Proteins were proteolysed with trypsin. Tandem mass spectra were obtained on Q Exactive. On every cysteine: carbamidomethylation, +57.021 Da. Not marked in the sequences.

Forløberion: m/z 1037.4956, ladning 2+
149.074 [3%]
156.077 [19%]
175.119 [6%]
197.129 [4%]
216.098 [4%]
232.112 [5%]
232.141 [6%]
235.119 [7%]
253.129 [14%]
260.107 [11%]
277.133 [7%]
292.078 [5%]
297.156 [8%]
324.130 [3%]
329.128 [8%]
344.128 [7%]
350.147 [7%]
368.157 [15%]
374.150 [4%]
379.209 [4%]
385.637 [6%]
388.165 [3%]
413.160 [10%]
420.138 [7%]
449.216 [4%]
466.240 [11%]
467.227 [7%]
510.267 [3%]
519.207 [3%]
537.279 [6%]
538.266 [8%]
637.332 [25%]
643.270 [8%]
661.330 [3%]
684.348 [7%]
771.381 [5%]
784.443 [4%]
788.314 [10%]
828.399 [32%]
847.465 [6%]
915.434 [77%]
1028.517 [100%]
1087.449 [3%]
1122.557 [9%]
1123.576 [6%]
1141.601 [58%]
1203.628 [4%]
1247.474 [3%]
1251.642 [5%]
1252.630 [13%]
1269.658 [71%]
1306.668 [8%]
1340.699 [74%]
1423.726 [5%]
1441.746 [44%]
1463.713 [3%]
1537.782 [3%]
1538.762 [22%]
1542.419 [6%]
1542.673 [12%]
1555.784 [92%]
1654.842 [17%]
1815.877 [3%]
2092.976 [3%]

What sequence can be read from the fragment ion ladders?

Precursor at m/z 1037.4956 and 2+, hence neutral mass 2072.977 Da.

The y ions, taken from the C-terminus, build up from water plus a proton (19.018):
y1 175.119: +156.101 = R
y2 232.141: +57.022 = G
y3 379.209: +147.068 = F
y4 466.240: +87.031 = S
y5 537.279: +71.039 = A
y6 684.348: +147.069 = F
y7 771.381: +87.033 = S
y8 828.399: +57.018 = G
y9 915.434: +87.035 = S
y10 1028.517: +113.083 = L/I
y11 1141.601: +113.084 = L/I
y12 1269.658: +128.057 = Q
y13 1340.699: +71.041 = A
y14 1441.746: +101.047 = T
y15 1555.784: +114.038 = N
Between the last y ion and the whole peptide (MH+): 518.20 = an open gap

b series | from N-terminus | start H+ (1.007):
b(n) 260.107: +259.100 = possibly C(+57.02) + V, or M + Q (order not shown)
b(n) 420.138: +160.031 = C(+57.02)
b(n) 519.207: +99.069 = V

Combined: [259.100 Da]CVNTAQLLSGSFASFGR. These steps give only the mass of each gap. I and L are not distinguished.

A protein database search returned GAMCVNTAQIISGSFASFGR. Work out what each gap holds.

GAM accounts for the 259.100 gap (calc. 259.099).
Total: 2072.977 Da calculated, 2072.977 Da from the precursor.

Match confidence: 99%
Peak assignments: 175.119 (y1); 216.098 (int NT); 232.112 (a3); 232.141 (y2); 260.107 (b3); 292.078 (int MC); 374.150 (int CVN); 379.209 (y3); 420.138 (b4); 449.216 (y4-NH3); 466.240 (y4); 519.207 (b5); 537.279 (y5); 684.348 (y6); 771.381 (y7); 788.314 (b8-NH3); 828.399 (y8); 915.434 (y9); 1028.517 (y10); 1141.601 (y11); 1251.642 (y12-H2O); 1252.630 (y12-NH3); 1269.658 (y12); 1340.699 (y13); 1423.726 (y14-H2O); 1441.746 (y14); 1537.782 (y15-H2O); 1538.762 (y15-NH3); 1555.784 (y15)
Further peaks fit a co-eluting peptide: ETHVPVILAENPMDCVAIGAGLYHDVYK (3+, m/z 1037.85): 368.157 (b3); 467.227 (b4); 661.330 (y5); 1122.557 (y10)